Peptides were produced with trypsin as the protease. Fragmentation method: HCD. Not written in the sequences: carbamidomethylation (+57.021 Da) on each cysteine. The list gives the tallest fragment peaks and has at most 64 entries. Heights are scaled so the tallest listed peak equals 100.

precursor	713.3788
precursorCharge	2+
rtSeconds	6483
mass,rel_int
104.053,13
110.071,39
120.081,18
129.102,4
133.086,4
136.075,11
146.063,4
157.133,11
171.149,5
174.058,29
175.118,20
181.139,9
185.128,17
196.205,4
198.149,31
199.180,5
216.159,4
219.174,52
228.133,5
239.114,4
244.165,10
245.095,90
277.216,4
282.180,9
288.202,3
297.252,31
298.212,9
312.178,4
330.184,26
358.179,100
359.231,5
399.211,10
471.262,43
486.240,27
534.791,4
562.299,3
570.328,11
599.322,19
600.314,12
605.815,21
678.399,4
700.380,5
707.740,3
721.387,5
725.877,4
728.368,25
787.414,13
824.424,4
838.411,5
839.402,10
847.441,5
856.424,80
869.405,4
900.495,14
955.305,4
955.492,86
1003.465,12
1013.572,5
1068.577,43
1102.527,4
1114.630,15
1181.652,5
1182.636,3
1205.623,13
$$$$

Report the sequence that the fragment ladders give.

The precursor at m/z 713.3788 with charge 2+ has a neutral mass of 1424.743 Da.

y series (read from the C-terminus; start 19.018, water plus a proton):
y1 175.118: +156.100 = R
y2 312.178: +137.060 = H
y3 399.211: +87.033 = S
y4 486.240: +87.029 = S
y5 599.322: +113.082 = L/I
y6 728.368: +129.046 = E
y7 856.424: +128.056 = Q
y8 955.492: +99.068 = V
y9 1068.577: +113.085 = L/I
y10 1181.652: +113.075 = L/I
From the final y ion to the whole peptide (MH+): 244.10 = possibly M(+15.99) + P (order not shown)

Series: b; read from: N-terminus; start: a proton (1.007):
b1 174.058: +173.051 = M with the terminal +42.01
b2 245.095: +71.037 = A
b3 358.179: +113.084 = L/I
b4 471.262: +113.083 = L/I
b5 570.328: +99.066 = V

The peptide assignment is (+42.01)-MALLVQELSSHR, for which the calculated mass is 1424.745 Da. The steps do not tell L from I, so the letters chosen there are not shown by the ladders.

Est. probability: 0.99
Fragment matches:
Imm-M 104.053
Imm-H 110.071
a1 146.063
int(AL-CO) 157.133
b1 174.058
y1 175.118
int(AL) 185.128
int(VQ) 228.133
b2 245.095
int(ALL) 298.212
y2 312.178
a3 330.184
b3 358.179
y3 399.211
b4 471.262
y4 486.240
y9++ 534.791
b5 570.328
y5 599.322
y6 728.368
y7-H2O 838.411
y7-NH3 839.402
y7 856.424
y8 955.492
y9 1068.577
y10 1181.652